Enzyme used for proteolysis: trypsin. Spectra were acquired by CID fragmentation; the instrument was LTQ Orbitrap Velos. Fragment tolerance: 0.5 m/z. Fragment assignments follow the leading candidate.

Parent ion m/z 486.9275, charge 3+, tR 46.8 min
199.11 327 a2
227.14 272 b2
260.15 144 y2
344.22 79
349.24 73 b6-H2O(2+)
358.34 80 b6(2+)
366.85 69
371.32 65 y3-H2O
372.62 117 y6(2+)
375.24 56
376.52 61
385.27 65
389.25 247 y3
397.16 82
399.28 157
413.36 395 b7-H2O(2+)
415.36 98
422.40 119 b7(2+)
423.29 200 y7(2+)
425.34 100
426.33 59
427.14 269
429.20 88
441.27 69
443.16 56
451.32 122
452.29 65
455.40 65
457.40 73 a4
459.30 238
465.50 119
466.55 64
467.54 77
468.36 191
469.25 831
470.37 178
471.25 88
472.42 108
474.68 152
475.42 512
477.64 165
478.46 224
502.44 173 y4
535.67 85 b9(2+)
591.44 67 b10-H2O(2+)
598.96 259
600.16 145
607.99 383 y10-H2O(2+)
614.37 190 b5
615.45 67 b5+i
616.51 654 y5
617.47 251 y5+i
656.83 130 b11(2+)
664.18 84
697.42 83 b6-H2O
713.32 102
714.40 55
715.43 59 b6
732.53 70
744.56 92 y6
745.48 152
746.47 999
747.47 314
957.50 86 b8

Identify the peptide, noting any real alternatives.
LLEEETQNLEIK, 99%

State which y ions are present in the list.
y2, y3, y4, y5, y6 and y7.

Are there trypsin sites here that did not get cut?
Count: 0.

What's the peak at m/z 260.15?
m/z 260.15 corresponds to y2, i.e. the last 2 residues (IK), charge 1+.

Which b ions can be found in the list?
b2, b5, b6, b7, b8, b9 and b11.